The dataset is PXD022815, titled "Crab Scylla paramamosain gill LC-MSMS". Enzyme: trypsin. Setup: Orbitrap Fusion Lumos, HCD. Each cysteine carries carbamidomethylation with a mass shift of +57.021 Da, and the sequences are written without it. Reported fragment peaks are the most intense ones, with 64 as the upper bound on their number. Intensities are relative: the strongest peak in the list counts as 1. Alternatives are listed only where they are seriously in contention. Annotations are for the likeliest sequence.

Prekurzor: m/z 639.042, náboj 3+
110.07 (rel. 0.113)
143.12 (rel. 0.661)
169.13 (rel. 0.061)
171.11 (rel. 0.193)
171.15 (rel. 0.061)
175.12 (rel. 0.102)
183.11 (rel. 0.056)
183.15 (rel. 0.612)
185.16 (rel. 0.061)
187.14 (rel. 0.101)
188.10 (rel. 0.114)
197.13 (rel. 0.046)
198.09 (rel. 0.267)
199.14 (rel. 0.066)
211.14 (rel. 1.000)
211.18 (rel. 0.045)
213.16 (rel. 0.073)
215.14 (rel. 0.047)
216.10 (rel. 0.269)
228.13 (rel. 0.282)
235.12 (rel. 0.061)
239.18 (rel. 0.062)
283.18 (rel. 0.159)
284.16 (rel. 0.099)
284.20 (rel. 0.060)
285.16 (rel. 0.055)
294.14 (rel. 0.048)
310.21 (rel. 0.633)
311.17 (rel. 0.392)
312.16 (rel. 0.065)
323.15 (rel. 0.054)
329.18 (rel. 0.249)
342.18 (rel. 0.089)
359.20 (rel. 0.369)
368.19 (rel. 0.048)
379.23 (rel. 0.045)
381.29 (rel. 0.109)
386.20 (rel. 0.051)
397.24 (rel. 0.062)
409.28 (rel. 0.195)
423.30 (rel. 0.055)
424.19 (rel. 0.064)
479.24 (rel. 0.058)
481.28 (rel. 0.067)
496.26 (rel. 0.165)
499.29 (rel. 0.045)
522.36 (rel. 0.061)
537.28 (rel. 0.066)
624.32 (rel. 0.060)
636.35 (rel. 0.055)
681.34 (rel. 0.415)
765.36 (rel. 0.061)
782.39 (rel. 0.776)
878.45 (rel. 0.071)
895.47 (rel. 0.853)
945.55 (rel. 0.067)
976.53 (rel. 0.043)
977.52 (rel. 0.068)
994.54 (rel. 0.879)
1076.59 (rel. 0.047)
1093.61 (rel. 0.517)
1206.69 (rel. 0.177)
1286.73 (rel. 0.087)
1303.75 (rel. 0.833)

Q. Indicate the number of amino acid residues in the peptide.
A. Length: 18 residues.

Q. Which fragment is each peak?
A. 110.07 immonium H | 143.12 a2+ | 171.11 b2+ | 171.15 internal VV-CO | 175.12 y1+ | 183.15 internal IP-CO | 185.16 internal LV-CO | 187.14 internal TI-CO | 188.10 internal NT-CO | 197.13 internal TI-H2O | 198.09 internal NT-H2O | 199.14 internal VV | 211.14 internal IP | 213.16 internal LV | 215.14 internal TI | 216.10 internal NT | 228.13 internal IN | 235.12 internal HP | 284.20 b3+ | 310.21 internal PLV | 311.17 internal INT-H2O | 323.15 internal GQH | 329.18 internal INT | 342.18 y3-NH3+ | 359.20 y3+ | 409.28 internal PLVV | 423.30 internal IPLV | 424.19 internal TGQH | 479.24 y4-NH3+ | 481.28 b5-H2O+ | 496.26 y4+ | 499.29 b5+ | 522.36 internal PLVVL | 624.32 y5+ | 681.34 y6+ | 765.36 y7-NH3+ | 782.39 y7+ | 878.45 y8-NH3+ | 895.47 y8+ | 976.53 y9-H2O+ | 977.52 y9-NH3+ | 994.54 y9+ | 1076.59 y10-NH3+ | 1093.61 y10+ | 1206.69 y11+ | 1286.73 y12-NH3+ | 1303.75 y12+

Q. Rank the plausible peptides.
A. GIINTIPLVVLTGQHPSR (0.99)

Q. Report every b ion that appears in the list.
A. b2, b3 and b5.